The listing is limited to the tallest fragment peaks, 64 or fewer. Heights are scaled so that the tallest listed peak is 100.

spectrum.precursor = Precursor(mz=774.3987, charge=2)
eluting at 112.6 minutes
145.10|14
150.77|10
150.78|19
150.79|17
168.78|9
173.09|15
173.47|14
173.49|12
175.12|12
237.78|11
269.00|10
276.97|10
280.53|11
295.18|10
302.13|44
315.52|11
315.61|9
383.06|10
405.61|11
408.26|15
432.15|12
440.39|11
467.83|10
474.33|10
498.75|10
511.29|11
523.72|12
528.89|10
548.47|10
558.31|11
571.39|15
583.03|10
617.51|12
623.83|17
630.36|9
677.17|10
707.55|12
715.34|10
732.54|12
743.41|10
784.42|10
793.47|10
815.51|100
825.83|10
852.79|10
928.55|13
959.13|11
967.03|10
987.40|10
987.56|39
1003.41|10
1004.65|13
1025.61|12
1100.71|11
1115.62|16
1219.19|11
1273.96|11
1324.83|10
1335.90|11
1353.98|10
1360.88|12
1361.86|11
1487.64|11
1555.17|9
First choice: TAEMQGDPFGLLLR
ID confidence: high
PTMs: none | Error: +1.0 ppm | Intensity explained: 35% | Cleavages seen: 7 of 13 | Protein match: ATP-dependent Clp protease proteolytic subunit (CHLRE_12g500950v5, A8IJ60) | Position in protein: 59-72 | Taxon: Chlamydomonas reinhardtii | Observed mass: 1546.783 Da | Residues the ladder does not order: T1-A2, G6-D7, P8-F9, G10-L13
Fragment ions: y_7 at 815.51 | b_3 at 302.13 | y_9 at 987.56 | y_11(2+) at 623.83 | y_10 at 1115.62 | b_2 at 173.09 | y_7(2+) at 408.26 | y_5 at 571.39 | a_2 at 145.10 | internal-MQGD at 432.15 | y_1 at 175.12 | y_10(2+) at 558.31

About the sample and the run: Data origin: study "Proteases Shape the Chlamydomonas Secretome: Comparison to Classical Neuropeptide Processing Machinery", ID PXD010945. Species sampled: Chlamydomonas reinhardtii. Protease used: trypsin. Instrument for these spectra: Orbitrap Fusion.